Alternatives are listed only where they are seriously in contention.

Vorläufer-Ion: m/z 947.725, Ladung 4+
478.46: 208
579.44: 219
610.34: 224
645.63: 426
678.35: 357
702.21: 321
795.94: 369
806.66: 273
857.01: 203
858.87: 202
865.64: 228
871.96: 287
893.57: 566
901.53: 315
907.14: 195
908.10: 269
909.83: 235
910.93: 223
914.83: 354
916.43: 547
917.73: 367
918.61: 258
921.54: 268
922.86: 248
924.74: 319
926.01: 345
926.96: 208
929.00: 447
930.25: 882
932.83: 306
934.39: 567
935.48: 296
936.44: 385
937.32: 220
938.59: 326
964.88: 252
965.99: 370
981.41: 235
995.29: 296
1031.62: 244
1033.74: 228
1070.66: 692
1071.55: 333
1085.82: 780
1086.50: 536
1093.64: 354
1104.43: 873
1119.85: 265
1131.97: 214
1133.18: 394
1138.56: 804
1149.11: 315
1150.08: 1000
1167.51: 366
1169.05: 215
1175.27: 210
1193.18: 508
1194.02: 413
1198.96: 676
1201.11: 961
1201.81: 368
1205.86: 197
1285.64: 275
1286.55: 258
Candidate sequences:
1. TYSTERPVNAVAISPLM[Oxidation]NHVVVGGGQEASQVTTSDR isolated at M+1 50%
2. TYSTERPVNAVAISPLM[Oxidation]N[Deamidated]HVVVGGGQEASQVTTSDR 25%
3. TYSTERPVN[Deamidated]AVAISPLM[Oxidation]NHVVVGGGQEASQVTTSDR 10%
4. anything else 15%
From protein: Eukaryotic translation initiation factor 3 subunit I (TRIP1-1, D8SYB1)
Protein positions: 226-261
Species: Selaginella moellendorffii
Neutral mass: 3786.871 Da (M+1 peak)
Explained peaks (first sequence): 478.46 [y4+]; 579.44 [y5+]; 678.35 [y6+]; 806.66 [y7+]; 893.57 [y8+]; 1093.64 [y10+]; 1193.18 [y23++]; 1175.27 [y34+++]; 934.39 [b8+]; 645.63 [b12++]; 981.41 [b18++]; 795.94 [y23+++ or y16++]; 935.48 [b8+ M+1]

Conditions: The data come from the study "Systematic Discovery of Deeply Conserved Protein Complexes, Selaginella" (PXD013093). Biological source: Selaginella moellendorffii. The sample was digested using trypsin. Analysis was carried out on Orbitrap Fusion Lumos. Expect fragment mass errors of up to 0.5 m/z.